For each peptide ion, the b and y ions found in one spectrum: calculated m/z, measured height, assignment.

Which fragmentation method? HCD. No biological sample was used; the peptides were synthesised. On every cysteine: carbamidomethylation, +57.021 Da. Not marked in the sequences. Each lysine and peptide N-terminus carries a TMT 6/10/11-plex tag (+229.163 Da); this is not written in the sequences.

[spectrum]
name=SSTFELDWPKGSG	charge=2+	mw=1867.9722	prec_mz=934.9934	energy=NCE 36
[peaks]
	317.202 0.16 <b1>
	404.234 0.14 <b2>
	505.282 0.16 <b3>
	577.351 0.07 <y4>
	652.350 0.14 <b4>
	674.403 0.89 <y5>
	781.393 0.35 <b5>
	825.451 0.14 <b10^2>
	853.961 0.06 <b11^2>
	860.483 0.76 <y6>
	894.477 0.13 <b6>
	897.477 0.04 <b12^2>
	975.510 0.14 <y7>
	1009.504 1.00 <b7>
	1088.594 0.08 <y8>
	1195.583 0.17 <b8>
	1217.636 0.05 <y9>
	1364.705 0.03 <y10>
	1465.752 0.02 <y11>
	1552.785 0.02 <y12>

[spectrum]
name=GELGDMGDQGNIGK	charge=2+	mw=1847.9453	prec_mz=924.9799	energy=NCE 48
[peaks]
	287.192 0.45 <b1>
	376.276 0.20 <y1>
	416.234 1.00 <b2>
	433.297 0.42 <y2>
	529.318 0.18 <b3>
	546.381 0.11 <y3>
	586.340 0.16 <b4>
	660.424 0.03 <y4>
	701.367 0.69 <b5>
	717.446 0.05 <y5>
	832.407 0.05 <b6>
	845.504 0.02 <y6>
	889.429 0.05 <b7>
	1004.456 0.14 <b8>
	1132.514 0.02 <b9>
	1189.536 0.01 <b10>
	1303.579 0.01 <b11>

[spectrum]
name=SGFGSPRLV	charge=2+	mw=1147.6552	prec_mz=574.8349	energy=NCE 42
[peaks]
	118.086 0.05 <y1>
	231.170 0.19 <y2>
	317.202 0.20 <b1>
	374.224 0.22 <b2>
	387.271 0.03 <y3>
	459.753 0.38 <b7^2>
	484.324 0.25 <y4>
	516.295 0.05 <b8^2>
	521.292 0.25 <b3>
	571.356 0.06 <y5>
	578.314 0.53 <b4>
	628.378 0.11 <y6>
	665.346 1.00 <b5>
	762.398 0.04 <b6>
	775.446 0.08 <y7>
	832.468 0.19 <y8>

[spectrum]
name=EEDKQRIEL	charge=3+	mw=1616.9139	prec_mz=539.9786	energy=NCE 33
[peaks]
	132.102 0.10 <y1>
	359.213 0.05 <b1>
	480.774 0.33 <b4^2>
	488.255 0.10 <b2>
	508.327 1.00 <y6^2>
	544.803 0.19 <b5^2>
	565.840 0.14 <y7^2>
	603.282 0.48 <b3>
	630.361 0.10 <y8^2>

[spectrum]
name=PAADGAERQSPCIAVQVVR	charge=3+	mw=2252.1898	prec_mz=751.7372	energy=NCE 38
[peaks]
	175.119 1.00 <y1>
	274.187 0.13 <y2>
	373.256 0.11 <y3>
	398.260 0.30 <b2>
	469.297 0.22 <b3>
	499.267 0.12 <b8^2>
	501.314 0.13 <y4>
	563.296 0.03 <b9^2>
	584.324 0.62 <b4>
	600.383 0.11 <y5>
	606.812 0.21 <b10^2>
	641.346 0.41 <b5>
	671.420 0.28 <y6>
	706.893 0.08 <y12^2>
	712.383 0.32 <b6>
	735.354 0.42 <b12^2>
	784.504 0.16 <y7>
	791.896 0.18 <b13^2>
	827.414 0.27 <b14^2>
	835.444 0.30 <y15^2>
	841.425 0.21 <b7>
	876.949 0.07 <b15^2>
	928.476 0.03 <y17^2>
	940.978 0.04 <b16^2>
	944.535 0.14 <y8>
	997.526 0.05 <b8>
	1040.046 0.06 <b18^2>
	1041.587 0.52 <y9>
	1128.619 0.24 <y10>
	1256.678 0.16 <y11>
	1469.700 0.04 <b12>
	1653.822 0.04 <b14>

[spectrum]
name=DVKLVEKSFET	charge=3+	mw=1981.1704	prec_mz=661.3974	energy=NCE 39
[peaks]
	345.197 1.00 <b1>
	401.265 0.28 <b3^2>
	444.266 0.23 <b2>
	457.807 0.46 <b4^2>
	507.342 0.48 <b5^2>
	571.863 0.35 <b6^2>
	801.523 0.17 <b3>
	819.498 0.22 <y10^2>
	969.509 0.27 <y6>
	1068.578 0.20 <y7>
	1181.661 0.11 <y8>

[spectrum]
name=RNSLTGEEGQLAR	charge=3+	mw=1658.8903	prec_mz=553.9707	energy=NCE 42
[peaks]
	175.119 1.00 <y1>
	193.639 0.18 <b1^2>
	246.156 0.25 <y2>
	250.661 0.15 <b2^2>
	272.664 0.01 <y5^2>
	294.177 0.36 <b3^2>
	350.719 0.08 <b4^2>
	359.240 0.21 <y3>
	386.271 0.07 <b1>
	401.243 0.10 <b5^2>
	429.753 0.15 <b6^2>
	487.299 0.09 <y4>
	494.275 0.42 <b7^2>
	500.314 0.04 <b2>
	537.283 0.02 <y10^2>
	544.320 0.72 <y5>
	558.796 0.29 <b8^2>
	587.307 0.36 <b9^2>
	651.336 0.33 <b10^2>
	673.363 0.40 <y6>
	700.430 0.04 <b4>
	707.878 0.03 <b11^2>
	743.397 0.05 <b12^2>
	801.478 0.02 <b5>
	802.405 0.12 <y7>
	858.500 0.03 <b6>
	859.427 0.38 <y8>
	960.474 0.27 <y9>
	987.542 0.05 <b7>
	1073.559 0.04 <y10>
	1116.585 0.03 <b8>
	1160.591 0.03 <y11>
	1173.606 0.06 <b9>
	1274.634 0.05 <y12>
	1301.665 0.03 <b10>

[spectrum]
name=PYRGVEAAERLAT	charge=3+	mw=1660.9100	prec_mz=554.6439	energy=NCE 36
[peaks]
	120.066 0.53 <y1>
	191.103 0.23 <y2>
	323.697 0.70 <b3^2>
	352.208 0.19 <b4^2>
	401.742 0.14 <b5^2>
	460.288 0.35 <y4>
	466.264 0.79 <b6^2>
	490.286 0.40 <b2>
	501.782 0.47 <b7^2>
	537.301 0.93 <b8^2>
	589.330 0.23 <y5>
	601.822 0.81 <b9^2>
	660.367 0.49 <y6>
	668.354 0.16 <y12^2>
	731.405 1.00 <y7>
	860.447 0.44 <y8>
	959.516 0.07 <y9>
	1016.537 0.23 <y10>